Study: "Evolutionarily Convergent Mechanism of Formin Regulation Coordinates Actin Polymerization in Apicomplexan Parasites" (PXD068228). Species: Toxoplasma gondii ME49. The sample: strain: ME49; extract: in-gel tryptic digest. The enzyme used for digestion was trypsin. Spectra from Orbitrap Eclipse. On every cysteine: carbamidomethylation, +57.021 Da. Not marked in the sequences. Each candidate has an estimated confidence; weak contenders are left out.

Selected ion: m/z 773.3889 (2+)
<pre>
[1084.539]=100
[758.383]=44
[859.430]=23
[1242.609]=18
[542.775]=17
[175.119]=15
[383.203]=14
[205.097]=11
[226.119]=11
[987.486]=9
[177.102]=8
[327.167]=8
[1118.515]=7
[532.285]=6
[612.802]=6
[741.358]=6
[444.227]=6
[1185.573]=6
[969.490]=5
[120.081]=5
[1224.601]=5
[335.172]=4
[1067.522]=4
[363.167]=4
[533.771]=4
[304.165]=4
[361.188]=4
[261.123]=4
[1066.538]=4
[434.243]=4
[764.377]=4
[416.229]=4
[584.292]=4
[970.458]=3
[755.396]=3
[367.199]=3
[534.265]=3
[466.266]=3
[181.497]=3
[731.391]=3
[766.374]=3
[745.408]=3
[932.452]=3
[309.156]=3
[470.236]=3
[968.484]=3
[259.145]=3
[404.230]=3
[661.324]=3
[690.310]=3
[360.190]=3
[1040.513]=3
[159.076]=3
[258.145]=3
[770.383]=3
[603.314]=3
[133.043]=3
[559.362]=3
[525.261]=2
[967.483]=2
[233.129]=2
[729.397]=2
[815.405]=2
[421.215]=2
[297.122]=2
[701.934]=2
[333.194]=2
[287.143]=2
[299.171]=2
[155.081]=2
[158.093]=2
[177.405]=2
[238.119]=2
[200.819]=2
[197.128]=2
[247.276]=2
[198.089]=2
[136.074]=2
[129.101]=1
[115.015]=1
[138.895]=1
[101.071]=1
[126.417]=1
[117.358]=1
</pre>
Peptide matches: {"GFVGTPQTPEGATQR": "99%"}
PTMs: none
Formula: C66H104N20O23
Theoretical neutral mass: 1544.7583 Da
Error: +3.2 ppm
Backbone bonds with an ion: 11 of 14
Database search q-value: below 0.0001
Species: Toxoplasma gondii
Precursor neutral mass: 1544.763 Da
Order not shown by the fragments: G1-F2, G11-A12, T13-Q14
Fragment assignments:
101.07  imm(Q)
120.08  imm(F)
158.09  y1-NH3
159.08  internal-GT
175.12  y1
177.10  a2
205.10  b2
226.12  internal-PQ
258.15  internal-VGT
304.17  b3
309.16  internal-TPQ-H2O
327.17  internal-TPQ
333.19  a4
361.19  b4
404.23  y3
421.22  y8-H2O²⁺
444.23  b5-H2O
532.29  y5
533.77  y10-H2O²⁺
534.27  y10-NH3²⁺
542.78  y10²⁺
584.29  y11-H2O²⁺
612.80  y12-H2O²⁺
661.32  y6
741.36  y7-NH3
758.38  y7
764.38  parent-H2O²⁺
770.38  b8-H2O
859.43  y8
970.46  y9-NH3
987.49  y9
1066.54  y10-H2O
1067.52  y10-NH3
1084.54  y10
1185.57  y11
1224.60  y12-H2O
1242.61  y12